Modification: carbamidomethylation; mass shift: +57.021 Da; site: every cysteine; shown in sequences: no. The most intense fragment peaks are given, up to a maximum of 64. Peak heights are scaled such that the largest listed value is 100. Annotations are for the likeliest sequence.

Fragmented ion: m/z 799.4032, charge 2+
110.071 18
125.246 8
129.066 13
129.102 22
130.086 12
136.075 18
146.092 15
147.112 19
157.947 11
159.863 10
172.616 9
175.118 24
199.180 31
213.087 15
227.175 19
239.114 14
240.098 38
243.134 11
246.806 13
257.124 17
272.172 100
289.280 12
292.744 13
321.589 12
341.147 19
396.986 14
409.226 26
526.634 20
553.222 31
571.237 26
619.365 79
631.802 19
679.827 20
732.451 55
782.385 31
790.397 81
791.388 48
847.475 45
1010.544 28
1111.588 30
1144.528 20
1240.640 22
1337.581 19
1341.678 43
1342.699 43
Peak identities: 175.118 is y1 +R, 272.172 is y2 +P, 409.226 is y3 +H, 619.365 is y5 +PL, 732.451 is y6 +L, 847.475 is y7 +D, 1010.544 is y8 +Y, 1111.588 is y9 +T, 1240.640 is y10 +E, 1341.678 is y11 +T, 257.124 is b2 +QQ, 239.114 is b2-18, 240.098 is b2-17, 341.147 is b3-17, 571.237 is b5-17, 790.397 is parent-18^2+, 110.071 is immonium H, 136.075 is immonium Y
Peptide call: QQTETYDLPLHPR
Confidence in the match: 99%
Other contenders: none in contention
Chemical formula: C70H108N20O23; Error: +1.4 ppm; Matched intensity: 57%; Protein's organism: Mus musculus; Neutral mass: 1596.792 Da; Residues the ladder does not order: P9-L10

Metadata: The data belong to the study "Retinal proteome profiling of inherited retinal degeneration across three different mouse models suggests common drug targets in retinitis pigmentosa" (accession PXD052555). The sample analysed here came from Mus musculus. Proteins were cut into peptides with trypsin. Note that the data were acquired on Q Exactive with HCD fragmentation.